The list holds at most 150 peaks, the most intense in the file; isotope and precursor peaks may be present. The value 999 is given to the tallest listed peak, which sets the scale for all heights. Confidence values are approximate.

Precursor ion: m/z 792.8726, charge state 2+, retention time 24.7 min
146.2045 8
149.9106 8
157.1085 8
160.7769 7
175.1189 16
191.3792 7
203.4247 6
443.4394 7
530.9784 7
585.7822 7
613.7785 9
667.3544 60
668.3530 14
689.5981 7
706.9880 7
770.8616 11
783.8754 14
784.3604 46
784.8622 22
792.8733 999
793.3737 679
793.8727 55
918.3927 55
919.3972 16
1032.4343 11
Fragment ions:
m/z 157.1085: y1-H2O
m/z 175.1189: y1
m/z 613.7785: b14++
m/z 667.3544: y7
m/z 668.3530: y7 isotope
m/z 783.8754: parent-H2O++
m/z 784.3604: parent-NH3++
m/z 784.8622: parent-NH3++ isotope
m/z 792.8733: parent++
m/z 793.3737: parent++ isotope
m/z 793.8727: parent++ 2nd isotope
m/z 918.3927: b10
m/z 919.3972: b10 isotope
m/z 1032.4343: b12
Peptide matches:
  RGGEASGTSDGGPPPSR (probable)
PTMs: none
Calculated mass: 1583.7288 Da
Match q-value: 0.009
Protein match: Segment polarity protein dishevelled homolog DVL-2 (DVL2, O14641)
Taxon: Homo sapiens

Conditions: Species in the dataset: Homo sapiens and Mus musculus. Proteins were cut into peptides with trypsin. Spectrometer: Q Exactive.